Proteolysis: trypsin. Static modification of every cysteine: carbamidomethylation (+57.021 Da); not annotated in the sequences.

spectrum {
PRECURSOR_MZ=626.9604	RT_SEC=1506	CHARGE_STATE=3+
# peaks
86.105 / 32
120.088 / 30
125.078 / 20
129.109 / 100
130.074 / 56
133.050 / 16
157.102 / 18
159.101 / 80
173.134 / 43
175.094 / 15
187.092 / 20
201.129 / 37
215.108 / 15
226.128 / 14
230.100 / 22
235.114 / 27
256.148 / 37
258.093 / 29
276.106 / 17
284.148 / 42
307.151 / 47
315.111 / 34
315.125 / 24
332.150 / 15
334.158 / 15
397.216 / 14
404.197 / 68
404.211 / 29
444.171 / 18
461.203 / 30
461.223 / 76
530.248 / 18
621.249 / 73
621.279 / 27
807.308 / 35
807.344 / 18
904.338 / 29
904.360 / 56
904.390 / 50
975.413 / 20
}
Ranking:
1. GVSLVDFWAPWCGPCK (99%)
Modifications: only the fixed ones
Chemical formula: C87H123N21O22S2
Monoisotopic mass: 1877.8593 Da
Share of listed intensity explained: 34%
Cleavages seen: 8 of 15
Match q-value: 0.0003
Protein match: Thioredoxin (trxA, A0A293UZF4)
Location: 19-34
Organism: Helicobacter pylori
Observed mass: 1877.859 Da
Annotation:
m/z 307.151: y2
m/z 404.197: y3
m/z 461.223: y4
m/z 621.249: y5
m/z 807.344: y6
m/z 904.390: y7
m/z 975.413: y8
m/z 157.102: b2
m/z 444.171: y7-NH3++
m/z 226.128: b3-H2O
m/z 621.279: precursor-NH3+++
m/z 315.111: internal-CGP